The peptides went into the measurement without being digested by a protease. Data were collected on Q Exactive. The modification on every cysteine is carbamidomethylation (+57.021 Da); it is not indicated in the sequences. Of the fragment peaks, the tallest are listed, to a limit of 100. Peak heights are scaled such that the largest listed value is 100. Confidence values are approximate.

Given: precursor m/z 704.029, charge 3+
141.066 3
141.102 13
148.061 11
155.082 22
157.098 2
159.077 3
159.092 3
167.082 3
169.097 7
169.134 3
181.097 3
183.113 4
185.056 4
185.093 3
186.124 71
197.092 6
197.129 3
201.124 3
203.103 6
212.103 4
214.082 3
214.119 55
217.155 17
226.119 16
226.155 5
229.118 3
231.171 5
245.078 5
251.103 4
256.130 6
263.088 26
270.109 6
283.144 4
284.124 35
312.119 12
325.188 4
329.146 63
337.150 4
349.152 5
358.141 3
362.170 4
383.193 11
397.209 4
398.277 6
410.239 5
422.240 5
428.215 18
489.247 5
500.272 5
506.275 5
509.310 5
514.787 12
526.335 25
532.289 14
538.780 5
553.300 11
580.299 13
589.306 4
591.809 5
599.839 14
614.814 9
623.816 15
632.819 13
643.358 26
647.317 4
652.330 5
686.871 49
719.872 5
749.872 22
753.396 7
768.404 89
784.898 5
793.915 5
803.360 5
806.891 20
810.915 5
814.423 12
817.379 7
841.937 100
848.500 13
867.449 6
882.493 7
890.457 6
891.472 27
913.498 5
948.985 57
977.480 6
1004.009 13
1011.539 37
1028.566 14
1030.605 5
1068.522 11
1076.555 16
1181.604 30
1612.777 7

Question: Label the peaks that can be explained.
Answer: 532.289 y4, 1028.566 y9, 514.787 y9++, 599.839 y11++ +GI, 643.358 y12++ +S, 686.871 y13++ +S, 768.404 y14++ +Y, 841.937 y15++ +F, 891.472 y16++ +V, 948.985 y17++ +D, 214.119 b2 +NV, 329.146 b3 +D, 428.215 b4 +V, 913.498 y8-H2O, 1011.539 y9-NH3, 506.275 y9-NH3++, 197.092 b2-NH3, 312.119 b3-NH3, 186.124 a2, 141.102 int(PA-CO), 169.097 int(PA), 251.103 int(YS), 362.170 int(DVF)

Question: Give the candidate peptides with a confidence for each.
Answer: NVDVFYSSGIPATARPYRP
How sure: secure, 99%
Alternative assignments: none close

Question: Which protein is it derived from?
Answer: Low-density lipoprotein receptor-related protein 5 (Lrp5, Q91VN0, Mus musculus), residues 1511 to 1529.